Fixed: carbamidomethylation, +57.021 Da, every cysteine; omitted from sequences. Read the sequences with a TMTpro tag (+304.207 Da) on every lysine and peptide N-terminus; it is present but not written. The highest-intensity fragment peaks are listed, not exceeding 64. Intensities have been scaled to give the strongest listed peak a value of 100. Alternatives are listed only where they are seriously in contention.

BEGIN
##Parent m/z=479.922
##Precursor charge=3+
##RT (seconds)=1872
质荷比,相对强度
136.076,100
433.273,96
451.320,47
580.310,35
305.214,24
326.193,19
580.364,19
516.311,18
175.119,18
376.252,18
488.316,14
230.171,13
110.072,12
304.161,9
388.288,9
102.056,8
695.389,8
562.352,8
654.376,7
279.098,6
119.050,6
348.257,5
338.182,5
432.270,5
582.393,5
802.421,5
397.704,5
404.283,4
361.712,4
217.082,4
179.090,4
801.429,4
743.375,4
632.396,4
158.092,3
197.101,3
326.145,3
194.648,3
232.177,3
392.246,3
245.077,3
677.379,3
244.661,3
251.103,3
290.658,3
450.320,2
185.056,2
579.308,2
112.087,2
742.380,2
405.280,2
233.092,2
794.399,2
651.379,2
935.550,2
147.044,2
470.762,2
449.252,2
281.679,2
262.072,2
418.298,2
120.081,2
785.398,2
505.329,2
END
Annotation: 136.076 imm(Y) | 433.273 b2 | 451.320 y1 | 580.310 b3 | 305.214 cleaved tag | 580.364 y2 | 516.311 b3-64 | 376.252 b1 | 102.056 imm(E) | 695.389 y3 | 562.352 y2-18 | 279.098 internal YD | 348.257 a1 | 217.082 internal DE-28 | 743.375 b4 | 245.077 internal DE | 677.379 y3-18 | 251.103 internal YD-28 | 405.280 a2 | 794.399 b5-64 | 281.679 y2-18^2+
Possible identities: {"AGM[+15.9949]YDEK": "very strong, 99%"}
Theoretical neutral mass: 1436.7467 Da | Intensity explained: 66% | Observed mass: 1436.744 Da | Order not fixed by the main ion series: none

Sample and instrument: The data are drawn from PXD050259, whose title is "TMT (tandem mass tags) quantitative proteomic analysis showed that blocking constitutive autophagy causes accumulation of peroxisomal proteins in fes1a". The sample was obtained from Arabidopsis thaliana. Experimental condition: material: seedlings; medium: MS solid medium. The sample was digested using trypsin. Setup: Q Exactive HF, HCD.